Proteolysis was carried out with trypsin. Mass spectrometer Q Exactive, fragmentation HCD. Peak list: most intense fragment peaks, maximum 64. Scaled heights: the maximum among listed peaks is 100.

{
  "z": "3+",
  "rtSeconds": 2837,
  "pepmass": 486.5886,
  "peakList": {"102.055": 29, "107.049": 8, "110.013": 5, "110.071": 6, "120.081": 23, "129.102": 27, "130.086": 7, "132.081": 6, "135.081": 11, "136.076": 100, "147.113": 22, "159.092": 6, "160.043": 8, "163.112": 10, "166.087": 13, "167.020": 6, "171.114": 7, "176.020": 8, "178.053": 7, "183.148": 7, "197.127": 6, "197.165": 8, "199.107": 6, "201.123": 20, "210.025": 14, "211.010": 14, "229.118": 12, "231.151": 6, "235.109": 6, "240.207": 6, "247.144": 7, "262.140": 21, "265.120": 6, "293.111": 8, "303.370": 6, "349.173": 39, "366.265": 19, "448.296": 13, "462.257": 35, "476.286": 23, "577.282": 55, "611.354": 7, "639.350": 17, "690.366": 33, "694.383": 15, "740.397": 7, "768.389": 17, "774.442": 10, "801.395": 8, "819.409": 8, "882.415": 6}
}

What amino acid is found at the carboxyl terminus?
Lysine, K.

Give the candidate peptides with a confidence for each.
KISFYELDLSDK - 99%

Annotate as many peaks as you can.
m/z 147.11: y(1)
m/z 262.14: y(2)
m/z 349.17: y(3)
m/z 462.26: y(4)
m/z 577.28: y(5)
m/z 690.37: y(6)
m/z 819.41: y(7)
m/z 476.29: b(4)
m/z 639.35: b(5)
m/z 768.39: b(6)
m/z 129.10: y(1)-H2O
m/z 130.09: y(1)-NH3
m/z 166.09: y(3)-H2O^2+
m/z 801.40: y(7)-H2O
m/z 611.35: a(5)
m/z 740.40: a(6)
m/z 201.12: int. IS
m/z 229.12: int. LD
m/z 235.11: int. SF
m/z 265.12: int. YE-CO
m/z 293.11: int. YE
m/z 102.06: imm(E)
m/z 120.08: imm(F)
m/z 136.08: imm(Y)

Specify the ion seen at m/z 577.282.
At m/z 577.282 the ion is y(5), which denotes the last 5 residues (DLSDK), charge 1+.

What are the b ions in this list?
b4, b5 and b6.